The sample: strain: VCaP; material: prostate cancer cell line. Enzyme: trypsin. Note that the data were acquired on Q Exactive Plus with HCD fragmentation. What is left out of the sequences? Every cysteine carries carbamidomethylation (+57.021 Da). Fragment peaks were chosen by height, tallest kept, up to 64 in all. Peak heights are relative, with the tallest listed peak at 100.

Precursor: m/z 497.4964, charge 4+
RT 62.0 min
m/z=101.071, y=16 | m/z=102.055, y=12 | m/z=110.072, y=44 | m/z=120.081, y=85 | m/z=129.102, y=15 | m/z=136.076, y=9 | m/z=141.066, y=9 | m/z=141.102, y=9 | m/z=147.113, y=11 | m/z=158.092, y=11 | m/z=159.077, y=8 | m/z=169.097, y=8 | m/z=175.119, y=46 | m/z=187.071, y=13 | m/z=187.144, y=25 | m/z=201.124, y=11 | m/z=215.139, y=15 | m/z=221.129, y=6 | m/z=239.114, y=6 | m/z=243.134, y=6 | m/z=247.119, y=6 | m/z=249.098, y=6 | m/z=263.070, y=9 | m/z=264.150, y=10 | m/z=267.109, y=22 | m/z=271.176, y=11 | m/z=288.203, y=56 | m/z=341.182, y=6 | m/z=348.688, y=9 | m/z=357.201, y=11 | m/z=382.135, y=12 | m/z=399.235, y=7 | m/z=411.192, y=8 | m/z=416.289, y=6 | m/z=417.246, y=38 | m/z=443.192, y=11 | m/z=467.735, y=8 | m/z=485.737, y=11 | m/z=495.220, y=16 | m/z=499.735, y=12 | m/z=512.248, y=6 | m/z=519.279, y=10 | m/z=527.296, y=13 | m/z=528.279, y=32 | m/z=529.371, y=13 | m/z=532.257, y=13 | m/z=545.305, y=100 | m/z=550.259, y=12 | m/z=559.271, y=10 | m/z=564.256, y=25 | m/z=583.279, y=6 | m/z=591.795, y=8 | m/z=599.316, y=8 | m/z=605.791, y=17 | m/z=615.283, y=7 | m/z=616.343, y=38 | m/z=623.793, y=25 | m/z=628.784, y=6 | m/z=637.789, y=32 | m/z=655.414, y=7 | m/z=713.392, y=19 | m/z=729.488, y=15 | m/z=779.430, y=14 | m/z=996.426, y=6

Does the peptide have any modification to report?
Yes, modified as follows: oxidation on M7.

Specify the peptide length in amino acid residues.
Its length is 16 residues.

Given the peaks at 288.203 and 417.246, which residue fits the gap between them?
Gap 129.043: glutamate (E), residue mass 129.043.

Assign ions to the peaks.
- y(1), 175.119
- y(2), 288.203
- y(3), 417.246
- y(4), 545.305
- y(5), 616.343
- y(6), 713.392
- y(6)²⁺, 357.201
- b(2), 267.109
- b(3), 382.135
- b(4), 495.220
- b(7)²⁺, 443.192
- b(8)²⁺, 499.735
- b(9)²⁺, 564.256
- b(10)²⁺, 637.789
- y(1)-NH3, 158.092
- y(2)-NH3, 271.176
- y(3)-H2O, 399.235
- y(4)-H2O, 527.296
- y(4)-NH3, 528.279
- y(4)-H2O²⁺, 264.150
- y(5)-NH3, 599.316
- y(6)-NH3²⁺, 348.688
- b(2)-H2O, 249.098
- b(10)-H2O²⁺, 628.784
- a(2), 239.114
- internal-PA-CO, 141.102
- internal-PA, 169.097
- internal-LE-CO, 215.139
- internal-LE, 243.134
- internal-DM[Oxidation], 263.070
- immonium Q, 101.071
- immonium E, 102.055
- immonium H, 110.072
- immonium F, 120.081

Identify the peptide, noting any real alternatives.
HEDLKDM[Oxidation]LEFPAQELR (firm)

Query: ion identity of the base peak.
The ion observed at m/z 545.305 is y(4). It represents the last 4 residues (QELR), charge 1+.

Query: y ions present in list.
y1, y2, y3, y4, y5 and y6.

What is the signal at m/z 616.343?
That peak, m/z 616.343, is y(5): the last 5 residues (AQELR), charge 1+.

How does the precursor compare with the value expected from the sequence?
Referenced to the computed m/z of 497.4952, the error is +2.4 ppm.